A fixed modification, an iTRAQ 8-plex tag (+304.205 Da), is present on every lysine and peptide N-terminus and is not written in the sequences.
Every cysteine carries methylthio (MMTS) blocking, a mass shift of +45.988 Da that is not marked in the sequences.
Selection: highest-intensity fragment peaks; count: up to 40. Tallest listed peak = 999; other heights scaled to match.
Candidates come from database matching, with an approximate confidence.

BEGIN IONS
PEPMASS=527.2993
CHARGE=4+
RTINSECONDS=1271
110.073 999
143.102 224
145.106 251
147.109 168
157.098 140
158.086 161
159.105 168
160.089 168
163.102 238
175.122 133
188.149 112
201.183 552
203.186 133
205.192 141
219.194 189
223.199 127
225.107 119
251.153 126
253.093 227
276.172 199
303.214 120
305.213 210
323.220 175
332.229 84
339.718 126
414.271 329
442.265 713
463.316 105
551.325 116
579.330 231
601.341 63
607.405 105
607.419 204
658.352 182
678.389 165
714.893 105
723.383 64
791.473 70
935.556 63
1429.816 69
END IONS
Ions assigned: immonium H at 110.073 | y1 at 175.122 | HD internal at 253.093 | whole tag at 305.213 | a1 at 414.271 | b1 at 442.265 | a2 at 551.325 | b2 at 579.330 | y2 at 607.419 | y8^2 at 658.352 | b3 at 678.389 | y9^2 at 714.893 | b4 at 791.473 | y5 at 935.556
Peptide call: HHVLHDQNVDKR, probability 0.99
Elemental formula: C77[13C]14H148N30[15N]2O25
Monoisotopic mass: 2105.1704 Da
Explained intensity: 48%
Bonds covered: 7 of 11
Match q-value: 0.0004
From protein: 2-oxoglutarate dehydrogenase complex component E1 (OGDH, Q02218)
Residues: 687-698

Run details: The origin of the sample is Homo sapiens. Recorded for this sample: strain: Calu-3; material: cells. Cleavage enzyme: trypsin. The instrument in this experiment was TripleTOF 5600.